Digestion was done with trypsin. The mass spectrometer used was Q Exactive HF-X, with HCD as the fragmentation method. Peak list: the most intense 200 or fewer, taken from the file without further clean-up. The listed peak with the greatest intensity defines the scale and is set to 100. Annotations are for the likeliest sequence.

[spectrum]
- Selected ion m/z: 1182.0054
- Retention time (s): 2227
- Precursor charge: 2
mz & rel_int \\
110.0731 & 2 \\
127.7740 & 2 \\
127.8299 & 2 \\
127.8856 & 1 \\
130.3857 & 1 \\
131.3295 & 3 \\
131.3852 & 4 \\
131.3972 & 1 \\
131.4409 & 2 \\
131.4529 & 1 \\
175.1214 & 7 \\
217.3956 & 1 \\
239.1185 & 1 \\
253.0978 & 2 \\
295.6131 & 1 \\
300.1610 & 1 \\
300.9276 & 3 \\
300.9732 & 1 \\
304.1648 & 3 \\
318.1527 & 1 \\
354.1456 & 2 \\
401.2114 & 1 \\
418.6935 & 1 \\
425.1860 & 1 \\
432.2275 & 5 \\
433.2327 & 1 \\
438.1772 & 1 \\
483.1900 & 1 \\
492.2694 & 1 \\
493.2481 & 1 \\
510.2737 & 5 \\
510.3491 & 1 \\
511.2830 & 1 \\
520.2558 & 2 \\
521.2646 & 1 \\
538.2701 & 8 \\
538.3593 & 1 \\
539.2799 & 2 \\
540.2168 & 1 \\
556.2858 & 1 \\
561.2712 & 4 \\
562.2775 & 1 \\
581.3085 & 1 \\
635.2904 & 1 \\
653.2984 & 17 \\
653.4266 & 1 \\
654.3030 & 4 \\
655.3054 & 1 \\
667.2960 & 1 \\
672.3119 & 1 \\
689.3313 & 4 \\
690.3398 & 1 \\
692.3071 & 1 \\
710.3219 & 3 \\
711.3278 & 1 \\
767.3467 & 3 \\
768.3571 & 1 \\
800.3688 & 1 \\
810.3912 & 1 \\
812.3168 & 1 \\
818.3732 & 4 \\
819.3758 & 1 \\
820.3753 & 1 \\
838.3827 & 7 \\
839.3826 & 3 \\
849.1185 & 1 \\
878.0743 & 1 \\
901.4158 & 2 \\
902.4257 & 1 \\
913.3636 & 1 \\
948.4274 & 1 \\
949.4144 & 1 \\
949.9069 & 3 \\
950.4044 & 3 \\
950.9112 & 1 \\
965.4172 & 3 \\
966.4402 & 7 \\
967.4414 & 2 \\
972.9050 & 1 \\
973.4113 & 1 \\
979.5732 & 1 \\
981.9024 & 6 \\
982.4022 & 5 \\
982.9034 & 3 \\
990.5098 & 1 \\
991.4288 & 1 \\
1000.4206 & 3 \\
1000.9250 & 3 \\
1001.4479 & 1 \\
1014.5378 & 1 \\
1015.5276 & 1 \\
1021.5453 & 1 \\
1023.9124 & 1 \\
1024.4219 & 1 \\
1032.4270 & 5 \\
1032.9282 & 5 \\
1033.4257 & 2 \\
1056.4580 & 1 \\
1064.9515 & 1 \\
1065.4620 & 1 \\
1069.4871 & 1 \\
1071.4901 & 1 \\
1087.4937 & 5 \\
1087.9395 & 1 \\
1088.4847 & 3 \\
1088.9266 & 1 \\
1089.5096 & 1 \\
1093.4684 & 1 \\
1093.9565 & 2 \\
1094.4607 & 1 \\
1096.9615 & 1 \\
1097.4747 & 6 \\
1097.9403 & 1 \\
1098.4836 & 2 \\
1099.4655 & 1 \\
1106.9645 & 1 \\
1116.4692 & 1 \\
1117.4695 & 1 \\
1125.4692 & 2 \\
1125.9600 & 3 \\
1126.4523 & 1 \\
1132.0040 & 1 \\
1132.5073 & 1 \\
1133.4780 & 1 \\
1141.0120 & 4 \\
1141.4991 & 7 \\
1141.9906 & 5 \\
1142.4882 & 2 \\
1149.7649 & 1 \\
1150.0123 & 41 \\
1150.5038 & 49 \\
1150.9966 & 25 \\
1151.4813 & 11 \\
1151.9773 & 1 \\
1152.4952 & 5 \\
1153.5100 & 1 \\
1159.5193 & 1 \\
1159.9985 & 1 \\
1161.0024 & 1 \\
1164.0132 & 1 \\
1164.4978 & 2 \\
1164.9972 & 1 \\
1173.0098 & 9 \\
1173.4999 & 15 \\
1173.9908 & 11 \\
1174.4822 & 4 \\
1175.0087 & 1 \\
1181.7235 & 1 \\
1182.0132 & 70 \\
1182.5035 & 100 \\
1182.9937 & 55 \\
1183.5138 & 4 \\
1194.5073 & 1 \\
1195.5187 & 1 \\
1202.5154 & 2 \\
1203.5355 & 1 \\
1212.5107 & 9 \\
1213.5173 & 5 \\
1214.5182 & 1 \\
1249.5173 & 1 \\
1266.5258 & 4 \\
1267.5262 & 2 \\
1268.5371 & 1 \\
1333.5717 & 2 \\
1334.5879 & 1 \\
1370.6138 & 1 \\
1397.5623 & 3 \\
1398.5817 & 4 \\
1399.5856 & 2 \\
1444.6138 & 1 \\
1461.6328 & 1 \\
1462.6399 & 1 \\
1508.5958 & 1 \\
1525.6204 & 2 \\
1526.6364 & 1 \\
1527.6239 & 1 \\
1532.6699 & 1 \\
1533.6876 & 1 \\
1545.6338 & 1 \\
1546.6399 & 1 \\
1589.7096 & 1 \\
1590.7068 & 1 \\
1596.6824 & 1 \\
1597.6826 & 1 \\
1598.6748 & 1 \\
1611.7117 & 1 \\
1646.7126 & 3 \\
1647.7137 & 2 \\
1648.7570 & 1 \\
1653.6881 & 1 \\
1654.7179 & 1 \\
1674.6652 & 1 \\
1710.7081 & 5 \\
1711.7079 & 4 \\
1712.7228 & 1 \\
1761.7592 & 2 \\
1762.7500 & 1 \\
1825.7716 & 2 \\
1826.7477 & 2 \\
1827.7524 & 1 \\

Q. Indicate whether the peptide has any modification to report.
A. Yes, record oxidation on M14.

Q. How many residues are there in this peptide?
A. 20 residues in total.

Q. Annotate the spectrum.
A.
| m/z | ion |
|---|---|
| 653.2984 | b6 |
| 1173.4999 | precursor-NH3++ |
| 1151.4813 | y8 |
| 1212.5107 | b12 |
| 1173.0098 | precursor-H2O++ |
| 538.2701 | b5 |
| 838.3827 | b9 |
| 966.4402 | b10 |
| 175.1214 | y1 |
| 981.9024 | y16++ |
| 1097.4747 | b11 |
| 1032.4270 | y17++ |
| 1032.9282 | y17++ iso1 |
| 982.4022 | y16++ iso1 |
| 510.2737 | a5 |
| 1213.5173 | b12 iso1 |
| 432.2275 | y3 |
| 1087.4937 | y8-CH4SO |
| 1710.7081 | y14 |
| 654.3030 | b6 iso1 |
| 689.3313 | y5 |
| 1398.5817 | b13 |
| 1266.5258 | y9 |
| 561.2712 | y4 |
| 1711.7079 | y14 iso1 |
| 818.3732 | y6 |
| 1646.7126 | y14-CH4SO |
| 950.4044 | y16-CH4SO++ iso1 |
| 767.3467 | b8 |
| 1397.5623 | y10 |
| 710.3219 | b7 |
| 1000.9250 | y17-CH4SO++ iso1 |
| 982.9034 | y16++ iso2 |
| 839.3826 | b9 iso1 |
| 965.4172 | y7 |
| 1000.4206 | y17-CH4SO++ |
| 949.9069 | y16-CH4SO++ |
| 304.1648 | y2 |
| 1033.4257 | y17++ iso2 |
| 1098.4836 | b11 iso1 |
| 967.4414 | b10 iso1 |
| 1525.6204 | y11 |
| 1267.5262 | y9 iso1 |
| 1647.7137 | y14-CH4SO iso1 |
| 1399.5856 | b13 iso1 |
| 520.2558 | b5-H2O |
| 901.4158 | y7-CH4SO |
| 253.0978 | HD internal |
| 1125.4692 | y19++ |
| 1333.5717 | y10-CH4SO |
| 354.1456 | THD internal |
| 110.0731 | immonium H |
| 819.3758 | y6 iso1 |
| 690.3398 | y5 iso1 |
| 239.1185 | TH internal |
| 1712.7228 | y14 iso2 |
| 1653.6881 | y13 |
| 1526.6364 | y11 iso1 |
| 902.4257 | y7-CH4SO iso1 |
| 950.9112 | y16-CH4SO++ iso2 |
| 768.3571 | b8 iso1 |
| 1096.9615 | y18++ |
| 1214.5182 | b12 iso2 |
| 1596.6824 | y12 |
| 1461.6328 | y11-CH4SO |
| 425.1860 | GETH internal |
| 973.4113 | y16-H2O++ iso1 |
| 1597.6826 | y12 iso1 |
| 635.2904 | b6-H2O |
| 1545.6338 | b14 |
| 1532.6699 | y12-CH4SO |
| 711.3278 | b7 iso1 |
| 820.3753 | y6 iso2 |
| 562.2775 | y4 iso1 |
| 948.4274 | b10-H2O |
| 1194.5073 | b12-H2O |
| 913.3636 | y15++ |
| 1674.6652 | b15 |
| 1087.9395 | y18-H2O++ |
| 1023.9124 | y17-NH3++ |
| 1462.6399 | y11-CH4SO iso1 |
| 1598.6748 | y12 iso2 |
| 1508.5958 | y11-NH3 |
| 1268.5371 | y9 iso2 |
| 1546.6399 | b14 iso1 |
| 1069.4871 | a11 |
| 433.2327 | y3 iso1 |
| 1064.9515 | y18-CH4SO++ |
| 1024.4219 | y17-NH3++ iso1 |
| 655.3054 | b6 iso2 |
| 972.9050 | y16-H2O++ |
| 692.3071 | b7-H2O |
| 1195.5187 | b12-H2O iso1 |
| 672.3119 | y5-NH3 |
| 800.3688 | y6-H2O |
| 1133.4780 | y8-H2O |
| 401.2114 | b4 |
| 1065.4620 | y18-CH4SO++ iso1 |
| 949.4144 | b10-NH3 |
| 483.1900 | ETHD internal |
| 1116.4692 | y19-H2O++ |
| 300.1610 | b3 |

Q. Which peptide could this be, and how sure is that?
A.
  IGETHDGGAQMDWM[Oxidation]EQEQER (99%)

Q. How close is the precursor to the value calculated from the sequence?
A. Against the calculated m/z of 1181.9868, the error is +15.7 ppm.